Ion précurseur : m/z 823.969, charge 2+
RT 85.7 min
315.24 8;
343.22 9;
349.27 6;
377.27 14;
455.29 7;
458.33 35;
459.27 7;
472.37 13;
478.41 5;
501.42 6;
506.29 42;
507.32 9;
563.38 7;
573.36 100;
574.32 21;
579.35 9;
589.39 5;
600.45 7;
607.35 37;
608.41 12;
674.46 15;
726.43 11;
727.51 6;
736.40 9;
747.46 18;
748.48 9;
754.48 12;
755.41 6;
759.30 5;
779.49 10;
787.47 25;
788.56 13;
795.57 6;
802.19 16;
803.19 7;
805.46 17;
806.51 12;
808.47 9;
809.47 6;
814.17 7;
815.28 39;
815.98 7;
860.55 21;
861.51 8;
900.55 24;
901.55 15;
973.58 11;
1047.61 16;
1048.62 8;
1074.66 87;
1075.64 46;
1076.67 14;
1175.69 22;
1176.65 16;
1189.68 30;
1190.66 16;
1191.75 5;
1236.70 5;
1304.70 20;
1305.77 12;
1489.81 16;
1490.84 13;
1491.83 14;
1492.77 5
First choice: (tmt)-IDDTILFQPLSR [0.99]
Theoretical neutral mass: 1645.9242 Da | Matched intensity: 65% | Organism: Synechococcus elongatus | Order not fixed by the main ion series: P9-R12
Fragment annotation:
573.36 b3
1074.66 y9
1075.64 y9 M+1
815.28 prec-H2O++
458.33 b2
1189.68 y10
787.47 b5
900.55 b6
1175.69 b8
860.55 y7
574.32 b3 M+1
1304.70 y11
747.46 y6
1176.65 b8 M+1
1047.61 b7
1190.66 y10 M+1
901.55 b6 M+1
674.46 b4
472.37 y4
788.56 b5 M+1
1305.77 y11 M+1
973.58 y8
343.22 b1
748.48 y6 M+1
1048.62 b7 M+1
861.51 y7 M+1
315.24 a1
459.27 b2 M+1
600.45 y5
455.29 y4-NH3
478.41 y8-H2O++

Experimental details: organism=Synechococcus elongatus PCC 7942 = FACHB-805. Digestion enzyme: trypsin. The spectra come from Orbitrap Fusion Lumos, and fragmentation was by CID. The fragment scans are low resolution (about ±0.5 m/z).